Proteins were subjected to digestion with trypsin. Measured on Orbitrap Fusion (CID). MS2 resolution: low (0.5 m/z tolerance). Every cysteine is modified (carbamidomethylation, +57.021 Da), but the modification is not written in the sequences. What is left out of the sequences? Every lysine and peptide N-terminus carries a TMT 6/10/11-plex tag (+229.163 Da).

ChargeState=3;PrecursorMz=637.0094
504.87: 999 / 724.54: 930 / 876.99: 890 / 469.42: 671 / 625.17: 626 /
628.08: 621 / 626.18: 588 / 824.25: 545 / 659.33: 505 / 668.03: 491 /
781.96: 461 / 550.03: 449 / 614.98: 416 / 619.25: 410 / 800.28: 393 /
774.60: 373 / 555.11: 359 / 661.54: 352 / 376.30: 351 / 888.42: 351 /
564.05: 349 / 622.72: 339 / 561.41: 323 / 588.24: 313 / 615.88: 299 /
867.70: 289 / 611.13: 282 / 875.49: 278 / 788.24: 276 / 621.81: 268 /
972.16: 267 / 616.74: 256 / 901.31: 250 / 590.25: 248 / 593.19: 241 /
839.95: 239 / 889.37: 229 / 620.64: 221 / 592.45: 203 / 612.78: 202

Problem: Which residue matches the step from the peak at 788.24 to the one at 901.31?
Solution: Subtraction gives 113.07, which matches the residue mass of leucine or isoleucine (L/I) (113.08).

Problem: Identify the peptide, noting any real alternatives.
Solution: CSIPIHALEAGIENR (confidence 99%)

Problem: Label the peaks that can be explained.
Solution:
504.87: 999 [b7++] / 724.54: 930 [none] / 876.99: 890 [none] / 469.42: 671 [b6++] / 625.17: 626 [none] /
628.08: 621 [none] / 626.18: 588 [none] / 824.25: 545 [none] / 659.33: 505 [y6] / 668.03: 491 [none] /
781.96: 461 [none] / 550.03: 449 [none] / 614.98: 416 [none] / 619.25: 410 [none] / 800.28: 393 [b5] /
774.60: 373 [none] / 555.11: 359 [y10++] / 661.54: 352 [b10++] / 376.30: 351 [none] / 888.42: 351 [none] /
564.05: 349 [none] / 622.72: 339 [none] / 561.41: 323 [b8++] / 588.24: 313 [y5] / 615.88: 299 [none] /
867.70: 289 [none] / 611.13: 282 [none] / 875.49: 278 [none] / 788.24: 276 [y7] / 621.81: 268 [none] /
972.16: 267 [none] / 616.74: 256 [none] / 901.31: 250 [y8] / 590.25: 248 [b3] / 593.19: 241 [none] /
839.95: 239 [none] / 889.37: 229 [none] / 620.64: 221 [none] / 592.45: 203 [none] / 612.78: 202 [none]

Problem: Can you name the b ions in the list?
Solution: b3, b5, b6, b7, b8 and b10.

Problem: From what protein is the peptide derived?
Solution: Spatacsin (SPG11, Q96JI7), residues 526 to 540.

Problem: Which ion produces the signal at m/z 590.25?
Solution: What appears at m/z 590.25 is b3, namely the first 3 residues (CSI), charge 1+.

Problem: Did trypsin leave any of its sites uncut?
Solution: None.